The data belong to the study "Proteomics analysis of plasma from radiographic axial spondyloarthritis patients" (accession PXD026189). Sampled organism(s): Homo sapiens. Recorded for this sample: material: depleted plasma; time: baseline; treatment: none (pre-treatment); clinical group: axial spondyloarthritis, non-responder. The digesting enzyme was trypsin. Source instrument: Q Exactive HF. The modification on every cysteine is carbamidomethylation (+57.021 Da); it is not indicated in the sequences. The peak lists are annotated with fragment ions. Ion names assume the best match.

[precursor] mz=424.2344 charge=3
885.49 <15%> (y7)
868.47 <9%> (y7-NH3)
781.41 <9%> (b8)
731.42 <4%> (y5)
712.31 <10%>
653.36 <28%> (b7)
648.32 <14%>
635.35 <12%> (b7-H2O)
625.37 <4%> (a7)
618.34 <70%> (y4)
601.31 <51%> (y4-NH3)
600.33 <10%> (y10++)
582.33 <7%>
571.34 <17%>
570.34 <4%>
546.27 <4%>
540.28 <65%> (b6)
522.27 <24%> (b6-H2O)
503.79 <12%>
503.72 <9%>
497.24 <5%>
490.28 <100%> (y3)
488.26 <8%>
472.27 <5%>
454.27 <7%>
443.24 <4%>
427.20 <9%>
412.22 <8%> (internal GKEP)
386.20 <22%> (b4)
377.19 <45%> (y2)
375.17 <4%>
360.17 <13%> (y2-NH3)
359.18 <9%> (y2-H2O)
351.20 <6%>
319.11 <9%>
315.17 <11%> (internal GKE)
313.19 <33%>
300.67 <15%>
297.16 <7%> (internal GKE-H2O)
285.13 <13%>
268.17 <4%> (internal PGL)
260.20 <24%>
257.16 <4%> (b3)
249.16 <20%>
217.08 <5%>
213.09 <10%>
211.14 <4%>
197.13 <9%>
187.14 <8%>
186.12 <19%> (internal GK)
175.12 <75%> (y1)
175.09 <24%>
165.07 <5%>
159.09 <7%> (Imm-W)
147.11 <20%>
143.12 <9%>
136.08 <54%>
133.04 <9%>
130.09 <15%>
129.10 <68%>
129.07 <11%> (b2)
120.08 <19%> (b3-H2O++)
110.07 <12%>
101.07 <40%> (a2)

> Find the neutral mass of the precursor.
Subtract 1.00728 from the m/z and multiply the result by 3: 1269.681 Da.

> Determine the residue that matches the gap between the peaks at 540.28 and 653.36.
Between the peaks lies a gap of 113.08, matching leucine or isoleucine (L/I), for which the residue mass is 113.08.

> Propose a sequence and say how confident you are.
AGKEPGLQIW[+15.9949]R (confidence 0.90)

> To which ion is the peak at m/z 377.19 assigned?
You are looking at y2 at m/z 377.19, which corresponds to the last 2 residues (WR), charge 1+.

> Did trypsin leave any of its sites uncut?
1 in total, after K3.